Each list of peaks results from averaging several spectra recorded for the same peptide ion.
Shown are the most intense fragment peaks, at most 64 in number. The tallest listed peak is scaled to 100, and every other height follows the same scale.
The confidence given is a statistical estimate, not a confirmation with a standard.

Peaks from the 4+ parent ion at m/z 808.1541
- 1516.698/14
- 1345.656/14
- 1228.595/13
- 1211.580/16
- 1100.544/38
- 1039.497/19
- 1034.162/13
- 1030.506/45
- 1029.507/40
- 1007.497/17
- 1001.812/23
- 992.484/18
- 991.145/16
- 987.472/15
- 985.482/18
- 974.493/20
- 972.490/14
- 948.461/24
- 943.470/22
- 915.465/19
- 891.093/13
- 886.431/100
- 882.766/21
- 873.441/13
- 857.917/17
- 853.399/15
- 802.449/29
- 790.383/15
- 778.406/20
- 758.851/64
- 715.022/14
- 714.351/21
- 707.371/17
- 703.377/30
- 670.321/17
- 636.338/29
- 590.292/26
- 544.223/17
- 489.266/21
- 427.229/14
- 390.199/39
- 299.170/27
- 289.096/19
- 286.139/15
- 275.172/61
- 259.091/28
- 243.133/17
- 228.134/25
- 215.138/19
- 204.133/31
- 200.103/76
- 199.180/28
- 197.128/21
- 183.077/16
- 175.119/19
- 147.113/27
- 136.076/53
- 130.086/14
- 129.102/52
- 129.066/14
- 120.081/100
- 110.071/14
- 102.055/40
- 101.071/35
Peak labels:
147.11,y1
204.13,y2
275.17,y3
390.20,y4
489.27,y5
636.34,y6
707.37,y7
778.41,y8
915.47,y9
972.49,y10
1029.51,y11
1100.54,y12
1228.60,y13
1516.70,y15
758.85,y15++
857.92,y17++
886.43,y18++
1007.50,y20++
715.02,y21+++
200.10,b1
299.17,b2
427.23,b3
590.29,b4
703.38,b5
802.45,b6
974.49,b8
1345.66,b11
129.10,y1-H2O
130.09,y1-NH3
1211.58,y13-NH3
670.32,y14-NH3++
129.07,internal AG
215.14,internal LE-CO
228.13,internal VQ
243.13,internal LE
259.09,internal EE
286.14,internal DGL
289.10,internal C[Carbamidomethyl]Q
101.07,Imm-Q
102.06,Imm-E
110.07,Imm-H
120.08,Imm-F
136.08,Imm-Y
1030.51,y11 M+1
Leading candidate: [Propionamide]-QVQYLVDGLEEIGVVC[Carbamidomethyl]QQAGGHAAFVDAGK 99%
Mods: propionamide on the N-terminus and carbamidomethylation on C16
Elemental formula: C141H221N39O46S
Explained intensity: 79%
Cleavages seen: 26 of 29
Protein match: Tryptophanase (tnaA, P0A853)
Location: 337-366
Protein's organism: Escherichia coli

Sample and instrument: Species of origin: Escherichia coli. The fragments were produced by HCD.